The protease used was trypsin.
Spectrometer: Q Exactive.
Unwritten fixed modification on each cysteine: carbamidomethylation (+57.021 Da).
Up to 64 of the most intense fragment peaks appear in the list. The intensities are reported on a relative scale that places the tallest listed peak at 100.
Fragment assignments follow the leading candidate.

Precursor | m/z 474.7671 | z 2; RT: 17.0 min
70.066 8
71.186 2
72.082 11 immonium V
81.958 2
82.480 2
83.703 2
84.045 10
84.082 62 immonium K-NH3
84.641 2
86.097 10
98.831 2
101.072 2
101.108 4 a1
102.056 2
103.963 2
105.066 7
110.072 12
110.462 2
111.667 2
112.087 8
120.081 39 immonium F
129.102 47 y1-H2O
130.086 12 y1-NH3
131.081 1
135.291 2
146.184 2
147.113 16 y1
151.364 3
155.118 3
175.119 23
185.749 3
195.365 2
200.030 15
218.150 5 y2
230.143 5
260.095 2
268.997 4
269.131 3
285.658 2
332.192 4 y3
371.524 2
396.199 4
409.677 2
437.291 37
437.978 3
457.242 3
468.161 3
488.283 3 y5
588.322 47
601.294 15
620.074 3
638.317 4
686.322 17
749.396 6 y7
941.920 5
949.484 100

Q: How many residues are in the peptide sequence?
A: Length: 9 residues.

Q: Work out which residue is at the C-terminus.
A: The residue is lysine (K).

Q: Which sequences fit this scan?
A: KAFNGVNAK (high)